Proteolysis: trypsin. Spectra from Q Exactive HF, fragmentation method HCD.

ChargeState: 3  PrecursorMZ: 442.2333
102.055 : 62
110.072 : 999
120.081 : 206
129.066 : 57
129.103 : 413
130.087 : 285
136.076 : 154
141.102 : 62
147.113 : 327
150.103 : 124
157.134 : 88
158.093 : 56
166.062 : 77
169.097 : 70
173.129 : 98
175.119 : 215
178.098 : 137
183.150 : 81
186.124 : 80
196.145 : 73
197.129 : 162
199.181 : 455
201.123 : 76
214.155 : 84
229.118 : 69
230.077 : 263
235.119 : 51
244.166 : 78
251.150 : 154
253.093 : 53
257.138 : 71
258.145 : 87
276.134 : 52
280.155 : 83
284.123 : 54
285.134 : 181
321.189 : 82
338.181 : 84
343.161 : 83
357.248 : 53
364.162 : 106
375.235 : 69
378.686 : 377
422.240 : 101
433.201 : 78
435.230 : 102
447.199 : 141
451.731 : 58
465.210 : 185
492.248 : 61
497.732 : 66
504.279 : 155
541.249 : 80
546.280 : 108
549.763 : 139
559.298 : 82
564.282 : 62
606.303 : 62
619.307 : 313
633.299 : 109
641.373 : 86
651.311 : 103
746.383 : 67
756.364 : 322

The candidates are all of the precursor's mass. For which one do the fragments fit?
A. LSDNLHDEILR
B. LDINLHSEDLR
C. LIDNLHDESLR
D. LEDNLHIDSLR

The answer is LIDNLHDESLR, option C.

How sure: 99%
Labelled peaks: 175.119: y1, 375.235: y3, 504.279: y4, 619.307: y5, 756.364: y6, 378.686: y6(2+), 435.230: y7(2+), 492.248: y8(2+), 549.763: y9(2+), 606.303: y10(2+), 158.093: y1-17, 541.249: y9-17(2+), 199.181: a2, 343.161: internal IDN, 102.055: imm(E), 110.072: imm(H)